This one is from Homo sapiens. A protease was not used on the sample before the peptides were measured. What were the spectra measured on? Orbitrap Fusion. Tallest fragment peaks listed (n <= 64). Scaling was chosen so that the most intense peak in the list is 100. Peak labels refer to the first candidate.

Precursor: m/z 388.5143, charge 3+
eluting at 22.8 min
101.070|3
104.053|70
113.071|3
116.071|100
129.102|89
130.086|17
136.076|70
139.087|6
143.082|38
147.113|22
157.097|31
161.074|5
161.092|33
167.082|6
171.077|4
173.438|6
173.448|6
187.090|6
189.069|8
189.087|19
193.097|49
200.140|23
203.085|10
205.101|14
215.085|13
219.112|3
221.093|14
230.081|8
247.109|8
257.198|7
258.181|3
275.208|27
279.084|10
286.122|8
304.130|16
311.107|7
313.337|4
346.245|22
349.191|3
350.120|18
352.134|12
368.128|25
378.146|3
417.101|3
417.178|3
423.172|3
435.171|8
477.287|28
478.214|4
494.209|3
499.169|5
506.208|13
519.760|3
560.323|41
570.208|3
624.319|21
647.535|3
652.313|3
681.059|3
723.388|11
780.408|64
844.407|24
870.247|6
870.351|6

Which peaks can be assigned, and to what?
y1 147.113
y2 275.208
y3 346.245
y4 477.287
y5 624.319
y7 844.407
b2 189.087
y1-H2O 129.102
y1-NH3 130.086
y2-H2O 257.198
y2-NH3 258.181
y5-CH4SO 560.323
y6-CH4SO 723.388
y7-CH4SO 780.408
b2-H2O 171.077
a2 161.092
int. M(ox)MA 350.120
int. MGY 352.134
int. GYM(ox) 368.128
int. M(ox)MAK 478.214
int. MGYM(ox) 499.169
imm(M) 104.053
imm(Y) 136.076

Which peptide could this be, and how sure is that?
STMGYM(ox)MAKK
Confidence: very high

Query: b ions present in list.
b2.